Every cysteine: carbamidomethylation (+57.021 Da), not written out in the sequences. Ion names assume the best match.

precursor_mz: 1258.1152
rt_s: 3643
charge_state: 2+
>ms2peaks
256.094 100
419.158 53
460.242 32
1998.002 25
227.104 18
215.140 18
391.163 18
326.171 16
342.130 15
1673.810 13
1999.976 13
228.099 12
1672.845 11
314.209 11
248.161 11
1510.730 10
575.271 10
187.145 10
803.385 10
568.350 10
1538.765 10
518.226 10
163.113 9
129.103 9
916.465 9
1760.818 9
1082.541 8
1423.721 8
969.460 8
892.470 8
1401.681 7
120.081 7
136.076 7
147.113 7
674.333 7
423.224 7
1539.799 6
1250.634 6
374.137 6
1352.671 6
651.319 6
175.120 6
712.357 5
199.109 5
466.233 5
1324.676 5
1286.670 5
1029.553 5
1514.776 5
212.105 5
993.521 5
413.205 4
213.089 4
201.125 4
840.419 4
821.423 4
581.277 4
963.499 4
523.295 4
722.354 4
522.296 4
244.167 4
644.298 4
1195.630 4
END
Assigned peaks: 129.103 is y1-H2O, 136.076 is imm. Y, 147.113 is y1, 199.109 is internal PE-CO, 213.089 is internal DP, 227.104 is internal PE, 228.099 is a2, 248.161 is y2, 256.094 is b2, 326.171 is internal VPE, 391.163 is a3, 413.205 is internal PEVS, 419.158 is b3, 460.242 is y4, 518.226 is b4, 575.271 is y5, 674.333 is y6, 803.385 is y7, 916.465 is y8, 1029.553 is y9, 1401.681 is y12, 1514.776 is y13, 1672.845 is y15, 1998.002 is y18
Best match: [Delta:H(2)C(2)]-DNYVPEVSALDQEIIEVDPDTK [85%]
PTMs: an acetaldehyde adduct on the N-terminus
Calculated monoisotopic mass: 2514.2013 Da
Intensity explained: 58%
Cleavages seen: 14 of 21
Source protein: Small ribosomal subunit protein eS17 (RPS17, P08708)
Protein positions: 82-103
Precursor neutral mass: 2514.216 Da

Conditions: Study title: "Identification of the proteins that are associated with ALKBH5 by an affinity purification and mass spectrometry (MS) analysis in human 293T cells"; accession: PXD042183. Taxon: Homo sapiens. Experimental condition: strain: HEK293T; material: nuclear extract; genotype: overexpression of HA-tagged ALKBH5; treatment: anti-HA affinity purification (bait HA-ALKBH5); medium: DMEM with 10% fetal bovine serum; extract: anti-HA immunoprecipitate, in-gel. The sample was digested using trypsin. The mass spectrometer used was Q Exactive, with HCD as the fragmentation method.